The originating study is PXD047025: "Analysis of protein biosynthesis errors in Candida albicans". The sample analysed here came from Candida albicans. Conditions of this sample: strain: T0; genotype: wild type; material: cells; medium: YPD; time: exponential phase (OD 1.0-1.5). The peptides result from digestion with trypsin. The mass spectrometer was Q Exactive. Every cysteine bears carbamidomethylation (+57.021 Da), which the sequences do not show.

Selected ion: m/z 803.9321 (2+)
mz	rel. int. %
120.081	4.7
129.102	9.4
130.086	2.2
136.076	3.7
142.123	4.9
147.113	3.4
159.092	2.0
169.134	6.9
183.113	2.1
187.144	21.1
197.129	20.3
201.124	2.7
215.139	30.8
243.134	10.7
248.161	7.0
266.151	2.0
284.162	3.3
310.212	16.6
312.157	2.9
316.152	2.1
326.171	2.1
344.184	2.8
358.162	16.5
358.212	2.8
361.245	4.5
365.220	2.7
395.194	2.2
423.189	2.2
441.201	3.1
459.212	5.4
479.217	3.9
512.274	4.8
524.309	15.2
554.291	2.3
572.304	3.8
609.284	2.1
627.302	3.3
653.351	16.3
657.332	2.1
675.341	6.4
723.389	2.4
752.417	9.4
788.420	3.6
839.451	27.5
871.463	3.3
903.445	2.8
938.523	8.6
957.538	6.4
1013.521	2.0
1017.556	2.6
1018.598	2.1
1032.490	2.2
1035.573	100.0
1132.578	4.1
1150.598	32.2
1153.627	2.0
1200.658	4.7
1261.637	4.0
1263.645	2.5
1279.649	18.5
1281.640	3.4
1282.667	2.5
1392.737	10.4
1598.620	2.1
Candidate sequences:
* LTLEDPVSVEYLTK 99%
Chemical formula: C73H119N15O25 | Monoisotopic mass: 1605.8502 Da | Share of listed intensity explained: 82% | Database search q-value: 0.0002 | From protein: Proteasome subunit alpha type (PRE6, A0A1D8PSS4) | Protein positions: 98-111 | Taxon: Candida albicans | Order not shown by the fragments: L1-T2
Fragment ions:
* 147.113 = y1
* 248.161 = y2
* 361.245 = y3
* 524.309 = y4
* 653.351 = y5
* 752.417 = y6
* 839.451 = y7
* 938.523 = y8
* 1035.573 = y9
* 1150.598 = y10
* 1279.649 = y11
* 1392.737 = y12
* 215.139 = b2
* 129.102 = y1-H2O
* 130.086 = y1-NH3
* 1017.556 = y9-H2O
* 1132.578 = y10-H2O
* 1261.637 = y11-H2O
* 197.129 = b2-H2O
* 310.212 = b3-H2O
* 187.144 = a2
* 243.134 = internal LE
* 266.151 = internal PVS-H2O
* 284.162 = internal PVS
* 312.157 = internal DPV
* 316.152 = internal SVE
* 326.171 = internal TLE-H2O
* 344.184 = internal TLE
* 358.162 = internal LED
* 441.201 = internal EDPV
* 459.212 = internal TLED
* 479.217 = internal SVEY
* 512.274 = internal PVSVE
* 136.076 = imm(Y)